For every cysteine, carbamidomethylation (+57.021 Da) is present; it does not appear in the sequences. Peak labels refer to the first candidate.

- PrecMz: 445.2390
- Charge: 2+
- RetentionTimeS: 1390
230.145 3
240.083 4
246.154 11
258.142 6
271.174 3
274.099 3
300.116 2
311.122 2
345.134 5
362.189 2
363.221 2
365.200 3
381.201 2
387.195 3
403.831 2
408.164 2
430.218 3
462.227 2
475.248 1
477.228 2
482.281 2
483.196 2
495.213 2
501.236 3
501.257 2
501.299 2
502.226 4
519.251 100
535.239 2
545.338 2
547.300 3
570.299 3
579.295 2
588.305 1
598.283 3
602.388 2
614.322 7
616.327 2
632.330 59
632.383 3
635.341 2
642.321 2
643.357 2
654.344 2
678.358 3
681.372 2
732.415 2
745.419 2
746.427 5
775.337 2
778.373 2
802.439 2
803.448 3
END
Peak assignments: {"246.154": "y2+ +AR", "462.227": "y4+ +TD", "519.251": "y5+ +G", "632.330": "y6+ +L", "745.419": "y7+ +L", "802.439": "y8+ +G", "258.142": "b3+ +SGL", "501.236": "y5-H2O+", "502.226": "y5-NH3+", "614.322": "y6-H2O+", "230.145": "a3+", "274.099": "internal GTD"}
Interpretation: SGLLGTDAR
Reliability: 99%
Runners-up: none found
Modifications: none; Calculated monoisotopic mass: 888.4665 Da; Error: -3.4 ppm; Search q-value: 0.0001; Observed mass: 888.463 Da

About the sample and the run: The sample originates from Caulobacter vibrioides NA1000. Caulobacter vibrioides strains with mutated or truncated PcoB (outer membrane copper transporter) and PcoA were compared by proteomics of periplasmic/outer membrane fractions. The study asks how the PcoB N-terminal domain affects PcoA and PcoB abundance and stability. Digestion protease: trypsin. Spectra were acquired on timsTOF Pro.